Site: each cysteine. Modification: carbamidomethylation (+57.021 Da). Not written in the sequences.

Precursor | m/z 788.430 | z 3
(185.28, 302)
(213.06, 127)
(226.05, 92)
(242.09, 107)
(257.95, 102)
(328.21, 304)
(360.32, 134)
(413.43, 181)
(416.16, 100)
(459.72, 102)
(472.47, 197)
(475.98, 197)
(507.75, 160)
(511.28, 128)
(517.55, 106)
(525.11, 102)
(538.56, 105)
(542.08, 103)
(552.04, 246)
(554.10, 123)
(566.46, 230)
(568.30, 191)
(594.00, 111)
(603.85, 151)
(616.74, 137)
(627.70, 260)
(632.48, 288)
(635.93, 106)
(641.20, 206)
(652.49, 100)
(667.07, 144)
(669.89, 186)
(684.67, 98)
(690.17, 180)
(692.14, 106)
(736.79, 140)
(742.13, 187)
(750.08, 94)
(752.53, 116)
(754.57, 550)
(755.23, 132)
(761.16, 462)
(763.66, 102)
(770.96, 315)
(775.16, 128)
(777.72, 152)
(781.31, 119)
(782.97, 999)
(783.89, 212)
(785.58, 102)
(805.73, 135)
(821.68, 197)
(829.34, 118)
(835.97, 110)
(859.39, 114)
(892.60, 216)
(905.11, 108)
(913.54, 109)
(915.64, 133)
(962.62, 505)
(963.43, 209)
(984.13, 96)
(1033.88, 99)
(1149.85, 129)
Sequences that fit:
#1 LVDLPPGLPAGALQEASNFLNAR (0.99)
Molecular formula: C106H171N29O32
Explained intensity: 18%
Bond coverage: 7 of 22
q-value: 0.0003
Taxon: Methylorubrum extorquens
Order not fixed by the main ion series: L1-D3, L4-P5, P6-L8, P9-L13, Q14-E15, S17-L20, N21-R23
Ions assigned: [(185.28, "a2"), (328.21, "b3"), (360.32, "y3"), (538.56, "b5"), (736.79, "b15²⁺"), (770.96, "y15-H2O²⁺"), (805.73, "b8"), (821.68, "y7"), (892.60, "y8"), (913.54, "y18²⁺"), (1149.85, "y10")]

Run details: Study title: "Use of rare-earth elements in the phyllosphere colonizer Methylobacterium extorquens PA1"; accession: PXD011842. organism=Methylorubrum extorquens PA1. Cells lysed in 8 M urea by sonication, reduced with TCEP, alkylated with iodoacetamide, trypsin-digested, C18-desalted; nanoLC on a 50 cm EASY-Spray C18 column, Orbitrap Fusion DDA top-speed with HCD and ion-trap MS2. The sample: strain: PA1; material: bacterial cells. Digestion of the proteins employed trypsin. The spectra come from Orbitrap Fusion, and fragmentation was by HCD. Fragment m/z values are accurate only to about 0.5.